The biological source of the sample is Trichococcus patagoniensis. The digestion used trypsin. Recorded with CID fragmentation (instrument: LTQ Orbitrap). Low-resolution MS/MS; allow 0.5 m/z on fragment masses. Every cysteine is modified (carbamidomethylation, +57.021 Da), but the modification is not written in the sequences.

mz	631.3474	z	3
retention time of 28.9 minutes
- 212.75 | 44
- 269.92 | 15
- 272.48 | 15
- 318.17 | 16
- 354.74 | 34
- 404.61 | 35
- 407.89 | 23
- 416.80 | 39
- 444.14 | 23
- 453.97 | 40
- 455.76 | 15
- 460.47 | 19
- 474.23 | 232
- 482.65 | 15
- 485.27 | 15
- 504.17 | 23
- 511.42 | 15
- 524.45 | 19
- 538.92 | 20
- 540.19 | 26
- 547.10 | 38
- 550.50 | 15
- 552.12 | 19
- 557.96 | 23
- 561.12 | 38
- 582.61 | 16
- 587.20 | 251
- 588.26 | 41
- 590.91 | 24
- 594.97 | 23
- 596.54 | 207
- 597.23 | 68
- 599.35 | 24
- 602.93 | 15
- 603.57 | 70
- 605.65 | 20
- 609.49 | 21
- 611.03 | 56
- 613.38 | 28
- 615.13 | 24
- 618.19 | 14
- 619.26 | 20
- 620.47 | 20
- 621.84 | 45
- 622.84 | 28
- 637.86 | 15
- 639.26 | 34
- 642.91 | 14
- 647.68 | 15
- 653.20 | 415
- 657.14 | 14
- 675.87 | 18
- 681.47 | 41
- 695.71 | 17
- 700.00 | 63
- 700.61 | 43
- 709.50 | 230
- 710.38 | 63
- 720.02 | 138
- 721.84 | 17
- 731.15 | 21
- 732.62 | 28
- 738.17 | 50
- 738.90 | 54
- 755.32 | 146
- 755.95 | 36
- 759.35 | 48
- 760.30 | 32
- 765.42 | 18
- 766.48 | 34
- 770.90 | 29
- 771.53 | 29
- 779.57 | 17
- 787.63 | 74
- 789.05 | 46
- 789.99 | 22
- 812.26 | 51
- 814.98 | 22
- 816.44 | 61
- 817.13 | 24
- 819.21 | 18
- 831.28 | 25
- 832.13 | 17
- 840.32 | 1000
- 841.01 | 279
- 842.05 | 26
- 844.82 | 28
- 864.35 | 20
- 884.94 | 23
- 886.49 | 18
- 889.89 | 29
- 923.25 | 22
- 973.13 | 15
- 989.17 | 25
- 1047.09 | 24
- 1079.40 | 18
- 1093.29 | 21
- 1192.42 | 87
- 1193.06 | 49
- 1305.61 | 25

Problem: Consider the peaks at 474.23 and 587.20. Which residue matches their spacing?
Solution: gap=112.97; residue=leucine or isoleucine (L/I); residue mass=113.08

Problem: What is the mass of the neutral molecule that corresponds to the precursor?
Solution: 1891.020 Da, which is the difference m/z − 1.00728 multiplied by 3.

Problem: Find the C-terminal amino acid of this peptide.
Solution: Residue: lysine (K).

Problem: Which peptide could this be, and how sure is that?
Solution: {"IVGLAAQHESDAIIGVGGGK": 0.99}

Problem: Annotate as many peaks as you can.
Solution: y6+ (474.23) | y7+ (587.20) | y7+ iso1 (588.26) | b12++ (596.54) | b7+ or b13++ (653.20) | b14++ (709.50) | y15++ (720.02) | y16++ (755.32) | b17++ (816.44) | y18++ (840.32) | b18++ (844.82) | y19++ (889.89) | b12+ (1192.42) | b13+ (1305.61)

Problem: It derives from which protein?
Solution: Putative oxidoreductase (C8U37_105106, A0A2T5IN10), residues 79 to 98.

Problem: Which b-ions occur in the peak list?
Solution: b12, b13, b14, b17 and b18.

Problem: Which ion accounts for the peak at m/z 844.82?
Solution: The peak at m/z 844.82 comes from b18++, that is, the first 18 residues (IVGLAAQHESDAIIGVGG), charge 2+.